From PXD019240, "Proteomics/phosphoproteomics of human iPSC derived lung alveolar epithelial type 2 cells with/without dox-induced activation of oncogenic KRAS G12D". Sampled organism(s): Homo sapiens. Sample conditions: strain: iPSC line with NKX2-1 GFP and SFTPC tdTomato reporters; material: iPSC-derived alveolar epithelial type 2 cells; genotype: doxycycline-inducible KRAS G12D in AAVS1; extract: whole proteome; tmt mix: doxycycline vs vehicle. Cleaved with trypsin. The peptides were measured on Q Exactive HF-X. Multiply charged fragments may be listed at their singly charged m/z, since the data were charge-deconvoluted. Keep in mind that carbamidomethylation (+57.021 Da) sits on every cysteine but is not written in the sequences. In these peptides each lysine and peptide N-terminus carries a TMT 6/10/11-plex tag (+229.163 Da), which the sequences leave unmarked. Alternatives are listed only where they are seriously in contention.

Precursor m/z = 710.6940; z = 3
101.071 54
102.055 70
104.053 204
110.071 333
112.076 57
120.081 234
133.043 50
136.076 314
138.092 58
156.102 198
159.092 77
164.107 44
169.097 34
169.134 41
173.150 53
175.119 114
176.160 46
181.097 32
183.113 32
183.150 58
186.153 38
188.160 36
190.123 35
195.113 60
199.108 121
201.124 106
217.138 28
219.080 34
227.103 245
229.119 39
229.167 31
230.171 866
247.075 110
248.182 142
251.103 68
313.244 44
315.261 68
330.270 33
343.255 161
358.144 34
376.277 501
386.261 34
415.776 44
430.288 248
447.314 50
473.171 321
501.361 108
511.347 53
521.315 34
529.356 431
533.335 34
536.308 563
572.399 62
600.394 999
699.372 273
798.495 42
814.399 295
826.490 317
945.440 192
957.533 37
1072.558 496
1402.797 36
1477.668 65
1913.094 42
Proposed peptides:
#1 LSVAPEMDIMDYCK | near certain
Elemental formula: C87[13C]8H154N18[15N]2O28S3; Error: -0.5 ppm; Explained intensity: 76%; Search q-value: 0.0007; Measured neutral mass: 2129.060 Da; Residues whose order the peaks leave open: P5-E6
Fragment matches:
102.06 immonium E
104.05 immonium M
133.04 immonium C(cam)
136.08 immonium Y
169.10 int(AP)
199.11 int(PE-CO)
201.12 int(DI-CO)
219.08 int(MD-CO)
227.10 int(PE)
229.12 int(DI)
230.17 intact tag
247.08 int(MD)
315.26 a1
343.26 b1
358.14 int(PEM)
376.28 y1
430.29 b2
473.17 int(PEMD)
501.36 a3
511.35 b3-H2O
529.36 b3
536.31 y2
572.40 a4
600.39 b4
699.37 y3
798.50 a6
814.40 y4
826.49 b6
945.44 y5
957.53 b7
1072.56 b8